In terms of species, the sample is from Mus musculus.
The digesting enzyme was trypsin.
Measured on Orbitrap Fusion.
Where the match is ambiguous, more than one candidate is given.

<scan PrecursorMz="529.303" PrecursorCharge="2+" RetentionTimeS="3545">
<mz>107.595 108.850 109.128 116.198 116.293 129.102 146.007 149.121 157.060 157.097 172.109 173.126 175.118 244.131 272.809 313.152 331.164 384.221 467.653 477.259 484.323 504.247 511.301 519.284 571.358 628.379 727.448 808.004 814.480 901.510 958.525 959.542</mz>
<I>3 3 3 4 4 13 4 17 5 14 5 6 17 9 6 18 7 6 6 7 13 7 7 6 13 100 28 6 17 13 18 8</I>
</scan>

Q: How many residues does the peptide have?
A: It has 11 residues.

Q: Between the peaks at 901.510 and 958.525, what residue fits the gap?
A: The match is glycine (G): gap 57.015, residue mass 57.021.

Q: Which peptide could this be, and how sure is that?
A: {"VGSSVGSPIVR": "99%"}

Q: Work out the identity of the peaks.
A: [(175.118, "y1"), (484.323, "y4"), (571.358, "y5"), (628.379, "y6"), (727.448, "y7"), (814.480, "y8"), (901.510, "y9"), (958.525, "y10"), (157.097, "b2"), (244.131, "b3"), (331.164, "b4"), (313.152, "b4-H2O"), (129.102, "a2")]